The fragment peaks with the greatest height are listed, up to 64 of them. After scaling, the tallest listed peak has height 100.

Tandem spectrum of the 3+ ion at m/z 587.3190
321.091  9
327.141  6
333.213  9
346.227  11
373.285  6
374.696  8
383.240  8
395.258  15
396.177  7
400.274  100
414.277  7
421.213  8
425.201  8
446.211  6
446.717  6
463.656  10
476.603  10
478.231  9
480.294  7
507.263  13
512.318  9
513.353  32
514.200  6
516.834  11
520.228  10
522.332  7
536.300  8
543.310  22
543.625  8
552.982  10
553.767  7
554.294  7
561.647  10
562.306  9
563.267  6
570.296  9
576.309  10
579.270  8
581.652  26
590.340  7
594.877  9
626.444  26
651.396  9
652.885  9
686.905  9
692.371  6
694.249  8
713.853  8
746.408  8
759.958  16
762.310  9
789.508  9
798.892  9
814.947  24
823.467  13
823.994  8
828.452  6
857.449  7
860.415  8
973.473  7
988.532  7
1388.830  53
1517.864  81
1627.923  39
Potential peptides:
- NQESNRLEYLIPKR, very high, 99%
Mass error: -1.4 ppm
Explained intensity: 50%
Cleavages seen: 8 of 13
Peak identities: 395.258 = y6++; 400.274 = y3; 513.353 = y4; 562.306 = int. RLEY; 581.652 = precursor-NH3+++; 626.444 = y5; 651.396 = y10++; 789.508 = y6; 814.947 = y13-NH3++; 823.467 = y13++; 1388.830 = y11; 1517.864 = y12; 1627.923 = y13-H2O

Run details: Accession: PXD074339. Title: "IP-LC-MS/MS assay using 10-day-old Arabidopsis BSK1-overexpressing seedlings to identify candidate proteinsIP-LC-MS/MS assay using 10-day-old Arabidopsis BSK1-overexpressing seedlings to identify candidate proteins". This one is from Arabidopsis thaliana. Recorded for this sample: material: seedlings; time: 10 days; extract: anti-GFP immunoprecipitation. The peptides come from proteins digested with trypsin. Acquisition: CID on timsTOF Pro.